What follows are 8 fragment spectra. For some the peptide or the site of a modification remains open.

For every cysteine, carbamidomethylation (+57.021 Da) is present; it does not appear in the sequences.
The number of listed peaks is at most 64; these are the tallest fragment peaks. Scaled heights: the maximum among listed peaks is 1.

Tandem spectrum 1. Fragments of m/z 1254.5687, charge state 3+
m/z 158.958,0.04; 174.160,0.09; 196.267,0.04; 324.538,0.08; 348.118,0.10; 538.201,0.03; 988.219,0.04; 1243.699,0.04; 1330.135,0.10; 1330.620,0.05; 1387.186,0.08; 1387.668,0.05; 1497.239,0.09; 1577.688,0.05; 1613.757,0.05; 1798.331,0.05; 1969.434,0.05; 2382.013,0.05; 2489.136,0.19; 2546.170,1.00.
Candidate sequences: {"YDCVACGYLLGPFVQQNDEEVRPTICPSCQGK as its M+1 isotope": "60%"}
Fragment ions: b4+ = 538.20, y23++ = 1330.14, y21+ = 2489.14, y22+ = 2546.17

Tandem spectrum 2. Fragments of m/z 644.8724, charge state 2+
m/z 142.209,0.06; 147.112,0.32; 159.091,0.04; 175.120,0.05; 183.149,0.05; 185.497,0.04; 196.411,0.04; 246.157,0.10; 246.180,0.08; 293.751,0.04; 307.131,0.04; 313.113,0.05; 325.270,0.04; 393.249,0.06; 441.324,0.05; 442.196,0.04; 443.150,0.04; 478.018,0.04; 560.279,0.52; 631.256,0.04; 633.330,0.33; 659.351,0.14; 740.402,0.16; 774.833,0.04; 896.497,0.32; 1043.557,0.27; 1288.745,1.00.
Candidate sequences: {"LRQINN(deam)GVFVK": "75%"}
Fragment ions: y1+ = 147.11, y2+ = 246.18, y3+ = 393.25, b6+ = 740.40, b8+ = 896.50, b9+ = 1043.56

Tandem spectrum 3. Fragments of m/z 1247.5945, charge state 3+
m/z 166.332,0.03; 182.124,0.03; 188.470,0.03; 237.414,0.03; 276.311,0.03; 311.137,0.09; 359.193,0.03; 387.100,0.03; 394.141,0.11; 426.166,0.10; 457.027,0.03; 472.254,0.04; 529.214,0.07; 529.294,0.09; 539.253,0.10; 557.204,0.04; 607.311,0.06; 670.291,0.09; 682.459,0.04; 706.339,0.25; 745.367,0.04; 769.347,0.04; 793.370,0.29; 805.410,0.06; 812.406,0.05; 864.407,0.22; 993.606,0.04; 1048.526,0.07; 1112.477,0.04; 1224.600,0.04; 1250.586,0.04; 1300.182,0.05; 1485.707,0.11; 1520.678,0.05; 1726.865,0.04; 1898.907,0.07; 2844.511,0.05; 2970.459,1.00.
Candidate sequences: {"MDFYLVPQFVNQGTVTPVSYNIIHDDTDLGPDK as its M+2 isotope": "55%", "MDFYLVPQFVN(deam)QGTVTPVSYNIIHDDTDLGPDK as its M+1 isotope": "25%", "MDFYLVPQFVNQ(deam)GTVTPVSYNIIHDDTDLGPDK as its M+1 isotope": "5%"}
Fragment ions under the best match: internal FY = 311.14, y3+ = 359.19, b3+ = 394.14, internal DFY = 426.17, internal VPQF = 472.25, y5+ = 529.29, b4+ = 557.20, b5+ = 670.29, y7+ = 745.37, b6+ = 769.35, y10+ = 1112.48, y27++ = 1485.71, y17+ = 1898.91, y27+ = 2970.46

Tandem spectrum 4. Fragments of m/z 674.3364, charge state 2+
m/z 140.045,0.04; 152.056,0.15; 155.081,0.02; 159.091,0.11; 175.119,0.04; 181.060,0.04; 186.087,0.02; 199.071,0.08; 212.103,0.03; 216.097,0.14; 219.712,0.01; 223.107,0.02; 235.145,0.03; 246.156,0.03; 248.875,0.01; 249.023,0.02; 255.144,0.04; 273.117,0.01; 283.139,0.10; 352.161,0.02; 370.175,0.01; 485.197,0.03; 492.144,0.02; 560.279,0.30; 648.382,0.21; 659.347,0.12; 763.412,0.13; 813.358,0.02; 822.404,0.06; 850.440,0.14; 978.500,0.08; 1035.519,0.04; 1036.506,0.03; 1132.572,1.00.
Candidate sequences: {"SQPGGASN(deam)AAAFIR": "99%"}
Molecular formula: C57H90N18O20; Error: +0.3 ppm; Cleavages seen: 7 of 13
Fragment ions: internal PG = 155.08, y1+ = 175.12, internal GGA = 186.09, b2-NH3+ = 199.07, internal PGG = 212.10, b2+ = 216.10, internal GGAS = 273.12, internal QPG = 283.14, b4-H2O+ = 352.16, b4+ = 370.18, internal PGGASN(deam) = 485.20, y6+ = 648.38, y7+ = 763.41, y8+ = 850.44, y10+ = 978.50, y11+ = 1035.52, y12+ = 1132.57

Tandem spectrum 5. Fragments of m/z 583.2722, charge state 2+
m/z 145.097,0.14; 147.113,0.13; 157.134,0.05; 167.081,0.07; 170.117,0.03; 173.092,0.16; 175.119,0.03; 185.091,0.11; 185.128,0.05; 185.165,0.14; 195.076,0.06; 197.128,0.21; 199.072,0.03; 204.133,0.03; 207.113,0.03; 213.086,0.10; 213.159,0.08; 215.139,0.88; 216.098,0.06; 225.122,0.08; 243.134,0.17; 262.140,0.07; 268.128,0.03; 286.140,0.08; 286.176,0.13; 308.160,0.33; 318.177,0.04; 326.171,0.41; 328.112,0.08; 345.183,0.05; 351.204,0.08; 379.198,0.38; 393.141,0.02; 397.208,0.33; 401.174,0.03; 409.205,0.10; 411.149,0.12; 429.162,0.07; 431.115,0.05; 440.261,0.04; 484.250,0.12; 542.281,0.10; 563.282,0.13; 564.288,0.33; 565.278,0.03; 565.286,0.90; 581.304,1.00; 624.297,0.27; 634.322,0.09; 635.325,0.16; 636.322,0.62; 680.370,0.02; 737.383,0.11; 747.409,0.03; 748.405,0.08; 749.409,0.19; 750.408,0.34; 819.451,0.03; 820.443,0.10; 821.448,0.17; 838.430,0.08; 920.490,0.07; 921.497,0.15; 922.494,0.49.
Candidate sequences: {"(+26)-EGDTISQFDK": "35%"}
Fragment ions: y1+ = 147.11, a2+ = 185.09, b2-H2O+ = 195.08, b2+ = 213.09, y2+ = 262.14, b3+ = 328.11, y3+ = 409.21, b4-H2O+ = 411.15, b4+ = 429.16, y5+ = 624.30, y6+ = 737.38, y7+ = 838.43

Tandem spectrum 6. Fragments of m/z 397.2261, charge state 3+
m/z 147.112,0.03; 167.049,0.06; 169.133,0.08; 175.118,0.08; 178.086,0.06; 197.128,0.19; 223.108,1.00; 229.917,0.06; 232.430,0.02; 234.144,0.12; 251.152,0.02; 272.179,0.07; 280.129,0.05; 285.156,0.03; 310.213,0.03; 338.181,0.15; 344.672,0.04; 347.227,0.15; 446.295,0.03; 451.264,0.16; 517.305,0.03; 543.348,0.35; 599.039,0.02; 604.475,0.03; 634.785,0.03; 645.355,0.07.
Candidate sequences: {"LPANSYPVLSK as its M+1 isotope": "99%"}
Molecular formula: C55H89N13O16; Cleavages seen: 5 of 10
Fragment ions: y1+ = 147.11, y2+ = 234.14, y5++ = 272.18, internal PVL = 310.21, y3+ = 347.23, y4+ = 446.30, y5+ = 543.35

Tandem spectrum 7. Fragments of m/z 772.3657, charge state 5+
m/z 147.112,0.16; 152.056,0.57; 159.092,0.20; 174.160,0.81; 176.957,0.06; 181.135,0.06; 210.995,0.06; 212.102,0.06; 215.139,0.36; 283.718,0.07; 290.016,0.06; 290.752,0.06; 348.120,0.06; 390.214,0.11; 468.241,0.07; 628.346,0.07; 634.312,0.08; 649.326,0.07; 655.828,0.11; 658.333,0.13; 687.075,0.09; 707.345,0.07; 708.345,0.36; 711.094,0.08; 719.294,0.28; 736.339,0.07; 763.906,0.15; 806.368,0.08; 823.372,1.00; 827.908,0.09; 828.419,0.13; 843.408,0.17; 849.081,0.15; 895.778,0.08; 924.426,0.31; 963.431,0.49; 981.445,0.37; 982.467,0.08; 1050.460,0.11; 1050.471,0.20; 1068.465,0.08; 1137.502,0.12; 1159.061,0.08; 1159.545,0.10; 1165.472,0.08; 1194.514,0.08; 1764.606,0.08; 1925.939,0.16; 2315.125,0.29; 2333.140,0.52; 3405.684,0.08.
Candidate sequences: {"EIKDEIKEEPIDVDISEHVDPNTGSSGTN(deam)GNFGWK": "90%"}
Molecular formula: C166H253N43O63; Error: +0.2 ppm; Cleavages seen: 9 of 34
Fragment ions: y1+ = 147.11, Imm-W = 159.09, internal PN = 212.10, a2+ = 215.14, y3+ = 390.21, b4-H2O+ = 468.24, b18+++ = 707.35, y6+ = 708.35, y7+ = 823.37, b22+++ = 849.08, y8+ = 924.43, y9-H2O+ = 963.43, y9+ = 981.45, y10-H2O+ = 1050.46, y10+ = 1068.47, y11-H2O+ = 1137.50, b20-NH3++ = 1159.06, y12-H2O+ = 1194.51

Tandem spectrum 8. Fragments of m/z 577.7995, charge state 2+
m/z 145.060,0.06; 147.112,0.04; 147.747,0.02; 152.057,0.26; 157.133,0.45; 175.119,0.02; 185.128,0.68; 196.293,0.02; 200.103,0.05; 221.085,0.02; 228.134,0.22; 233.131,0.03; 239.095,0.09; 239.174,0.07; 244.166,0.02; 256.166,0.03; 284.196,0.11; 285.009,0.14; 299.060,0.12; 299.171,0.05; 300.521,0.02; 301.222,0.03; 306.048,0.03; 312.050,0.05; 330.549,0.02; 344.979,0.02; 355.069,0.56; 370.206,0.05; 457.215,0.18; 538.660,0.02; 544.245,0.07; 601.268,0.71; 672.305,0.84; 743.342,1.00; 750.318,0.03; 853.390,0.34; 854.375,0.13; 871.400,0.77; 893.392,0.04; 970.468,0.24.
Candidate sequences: {"ALVQAAGSGAN(-nh3)GR": "70%"}
Fragment ions: internal GS = 145.06, a2+ = 157.13, y1+ = 175.12, b2+ = 185.13, internal QA = 200.10, internal VQ = 228.13, b3+ = 284.20, internal VQA = 299.17, internal VQAA = 370.21, y5+ = 457.22, y6+ = 544.25, y7+ = 601.27, y8+ = 672.31, y9+ = 743.34, y10-H2O+ = 853.39, y10-NH3+ = 854.38, y10+ = 871.40, y11+ = 970.47

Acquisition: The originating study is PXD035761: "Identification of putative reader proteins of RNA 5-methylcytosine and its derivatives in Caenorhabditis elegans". The biological source of the sample is Caenorhabditis elegans. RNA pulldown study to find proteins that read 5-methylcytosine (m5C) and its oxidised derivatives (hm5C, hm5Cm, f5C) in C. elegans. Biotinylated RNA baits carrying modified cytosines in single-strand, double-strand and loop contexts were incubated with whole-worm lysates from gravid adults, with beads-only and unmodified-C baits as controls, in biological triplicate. Enzyme: trypsin. Mass spectrometer: Q Exactive. Fragment peaks have been charge-reduced to 1+ wherever their charge could be determined.